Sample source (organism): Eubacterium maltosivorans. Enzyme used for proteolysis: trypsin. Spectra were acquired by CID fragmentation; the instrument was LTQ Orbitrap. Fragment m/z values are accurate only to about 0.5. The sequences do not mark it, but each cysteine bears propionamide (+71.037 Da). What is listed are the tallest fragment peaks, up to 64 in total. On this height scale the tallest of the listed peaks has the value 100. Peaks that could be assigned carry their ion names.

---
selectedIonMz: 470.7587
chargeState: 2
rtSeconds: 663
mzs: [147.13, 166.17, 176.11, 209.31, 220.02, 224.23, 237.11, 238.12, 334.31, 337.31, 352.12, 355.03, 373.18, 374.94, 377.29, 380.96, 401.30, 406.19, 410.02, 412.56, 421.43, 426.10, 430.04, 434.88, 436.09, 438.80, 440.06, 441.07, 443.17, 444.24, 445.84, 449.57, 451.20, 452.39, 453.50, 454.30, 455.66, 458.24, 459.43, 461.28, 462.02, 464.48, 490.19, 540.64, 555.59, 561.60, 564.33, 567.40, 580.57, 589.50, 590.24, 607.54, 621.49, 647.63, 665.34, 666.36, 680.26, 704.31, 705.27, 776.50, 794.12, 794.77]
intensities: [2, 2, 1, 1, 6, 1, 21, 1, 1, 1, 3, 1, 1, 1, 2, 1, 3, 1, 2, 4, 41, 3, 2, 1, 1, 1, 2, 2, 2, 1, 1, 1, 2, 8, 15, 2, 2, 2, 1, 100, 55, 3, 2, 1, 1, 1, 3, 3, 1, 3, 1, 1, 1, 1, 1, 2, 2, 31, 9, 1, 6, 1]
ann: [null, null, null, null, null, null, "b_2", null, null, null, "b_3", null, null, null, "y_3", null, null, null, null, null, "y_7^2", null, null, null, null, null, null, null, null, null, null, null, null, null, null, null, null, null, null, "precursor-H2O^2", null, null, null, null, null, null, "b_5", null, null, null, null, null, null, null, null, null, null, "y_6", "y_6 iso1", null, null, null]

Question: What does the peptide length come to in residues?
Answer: 8 residues.

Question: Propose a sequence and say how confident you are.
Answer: {"VHDVLTEK": "near certain, 99%"}

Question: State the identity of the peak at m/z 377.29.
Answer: The peak at m/z 377.29 comes from y_3, that is, the last 3 residues (TEK), charge 1+.

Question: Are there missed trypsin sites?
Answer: The peptide contains none.